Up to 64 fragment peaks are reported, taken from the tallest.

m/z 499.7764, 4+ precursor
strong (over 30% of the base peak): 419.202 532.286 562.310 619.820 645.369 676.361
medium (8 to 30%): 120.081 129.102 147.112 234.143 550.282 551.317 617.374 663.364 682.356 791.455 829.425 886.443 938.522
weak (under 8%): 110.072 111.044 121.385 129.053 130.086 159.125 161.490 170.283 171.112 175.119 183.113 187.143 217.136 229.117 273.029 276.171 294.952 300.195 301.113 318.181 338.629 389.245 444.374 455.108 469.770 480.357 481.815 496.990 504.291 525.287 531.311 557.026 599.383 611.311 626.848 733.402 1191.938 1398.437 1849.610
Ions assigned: 147.11 (y1 +K); 234.14 (y2 +S); 550.28 (y6); 663.36 (y7 +I); 791.46 (y8 +K); 938.52 (y9 +F); 469.77 (y9(2+)); 562.31 (y11(2+) +GQ); 619.82 (y12(2+) +D); 676.36 (y13(2+) +L); 419.20 (b3 +RFD); 532.29 (b4 +L); 645.37 (b5 +L); 129.10 (y1-H2O); 130.09 (y1-NH3); 525.29 (y10-NH3(2+)); 611.31 (y12-NH3(2+)); 504.29 (a4); 617.37 (a5); 229.12 (int. DL); 276.17 (int. FK); 301.11 (int. DGQ); 120.08 (Imm-F)
Peptide call: RFDLLLDGQFKISGTASK
Conf.: confident
Mods: none | Calculated monoisotopic mass: 1995.0789 Da | Matched intensity: 75% | Cleavages seen: 11 of 17 | Taxon: Homo sapiens

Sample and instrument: The sample material stems from Homo sapiens. Proteins were subjected to digestion with trypsin. Frag. method: HCD.